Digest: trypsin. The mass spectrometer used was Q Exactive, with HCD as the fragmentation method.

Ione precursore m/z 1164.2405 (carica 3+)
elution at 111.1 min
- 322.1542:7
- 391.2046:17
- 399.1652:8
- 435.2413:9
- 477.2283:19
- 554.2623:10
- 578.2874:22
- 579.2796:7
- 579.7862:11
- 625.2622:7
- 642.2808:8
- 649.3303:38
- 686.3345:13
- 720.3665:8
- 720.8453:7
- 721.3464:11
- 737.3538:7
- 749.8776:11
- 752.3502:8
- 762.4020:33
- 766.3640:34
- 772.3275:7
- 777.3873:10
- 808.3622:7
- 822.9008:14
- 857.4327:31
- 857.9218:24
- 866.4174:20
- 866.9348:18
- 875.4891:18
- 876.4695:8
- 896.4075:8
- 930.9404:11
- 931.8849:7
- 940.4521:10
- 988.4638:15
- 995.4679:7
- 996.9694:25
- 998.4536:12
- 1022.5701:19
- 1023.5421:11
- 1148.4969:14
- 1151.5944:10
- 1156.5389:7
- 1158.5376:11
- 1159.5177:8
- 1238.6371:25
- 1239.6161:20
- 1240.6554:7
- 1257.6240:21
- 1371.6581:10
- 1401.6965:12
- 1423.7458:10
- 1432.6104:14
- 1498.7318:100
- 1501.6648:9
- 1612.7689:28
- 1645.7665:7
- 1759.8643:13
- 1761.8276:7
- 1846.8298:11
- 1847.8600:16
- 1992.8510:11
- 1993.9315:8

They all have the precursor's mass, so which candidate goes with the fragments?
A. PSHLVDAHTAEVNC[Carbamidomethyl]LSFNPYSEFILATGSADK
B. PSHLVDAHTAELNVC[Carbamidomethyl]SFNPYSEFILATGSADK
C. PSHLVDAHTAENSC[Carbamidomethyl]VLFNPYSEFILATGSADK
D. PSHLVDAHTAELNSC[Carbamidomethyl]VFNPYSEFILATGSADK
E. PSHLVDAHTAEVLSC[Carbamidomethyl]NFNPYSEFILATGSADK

PSHLVDAHTAEVNC[Carbamidomethyl]LSFNPYSEFILATGSADK, option A. Matched ions (b and y): 26 for A, 22 for B, 21 for C, 21 for D and 22 for E.

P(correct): 0.98
Fragment annotation:
322.1542,b3
435.2413,b4
477.2283,y5
578.2874,y6
579.7862,b11++
649.3303,b6
686.3345,b13++
720.3665,b7
737.3538,internal-PYSEFI
749.8776,y14++
762.4020,y8
766.3640,b14++
822.9008,b15++
857.4327,b8
866.4174,b16++
875.4891,y9
930.9404,b17-H2O++
940.4521,b9-H2O
988.4638,b18-NH3++
996.9694,b18++
1022.5701,y10
1151.5944,y11
1158.5376,b11
1238.6371,y12
1239.6161,b12-H2O
1257.6240,b12
1371.6581,b13
1401.6965,y13
1498.7318,y14
1612.7689,y15
1759.8643,y16